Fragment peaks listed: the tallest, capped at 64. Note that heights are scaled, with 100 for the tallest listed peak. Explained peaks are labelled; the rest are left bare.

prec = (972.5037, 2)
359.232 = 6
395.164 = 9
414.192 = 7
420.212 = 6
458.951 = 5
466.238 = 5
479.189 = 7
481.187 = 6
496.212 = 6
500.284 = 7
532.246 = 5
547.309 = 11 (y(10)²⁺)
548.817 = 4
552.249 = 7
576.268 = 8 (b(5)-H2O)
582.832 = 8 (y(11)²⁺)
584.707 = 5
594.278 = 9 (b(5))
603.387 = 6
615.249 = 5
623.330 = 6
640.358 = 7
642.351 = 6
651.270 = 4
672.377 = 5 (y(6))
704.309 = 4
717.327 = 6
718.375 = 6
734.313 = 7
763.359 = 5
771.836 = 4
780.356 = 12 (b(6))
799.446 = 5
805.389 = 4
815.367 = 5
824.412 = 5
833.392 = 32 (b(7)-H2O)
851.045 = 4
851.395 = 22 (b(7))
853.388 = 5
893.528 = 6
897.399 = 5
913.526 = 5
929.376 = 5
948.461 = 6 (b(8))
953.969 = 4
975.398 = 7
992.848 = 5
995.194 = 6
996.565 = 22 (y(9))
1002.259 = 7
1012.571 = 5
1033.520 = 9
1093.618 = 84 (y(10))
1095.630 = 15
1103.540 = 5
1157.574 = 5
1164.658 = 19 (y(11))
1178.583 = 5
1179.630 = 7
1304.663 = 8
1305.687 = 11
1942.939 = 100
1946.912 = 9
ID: TVTYEWAPPVQNQALAR
Estimated confidence: 0.90
PTMs: none
Precursor error: +1.4 ppm
Intensity explained: 37%
Backbone bonds with an ion: 5 of 16
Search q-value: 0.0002
Source protein: Testin (TES, Q9UGI8)
Protein positions: 108-124
Species: Homo sapiens
Precursor neutral mass: 1942.993 Da
Residues whose order the peaks leave open: T1-E5, P9-Q11, N12-R17

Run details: Organism: Homo sapiens. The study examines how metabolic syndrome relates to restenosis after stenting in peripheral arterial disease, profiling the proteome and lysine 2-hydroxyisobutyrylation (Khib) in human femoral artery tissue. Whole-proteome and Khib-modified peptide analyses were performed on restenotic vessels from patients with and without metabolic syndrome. The enzyme used for digestion was trypsin. Source instrument: timsTOF Pro. Where isotope peaks gave a fragment's charge, it was converted to its singly charged m/z.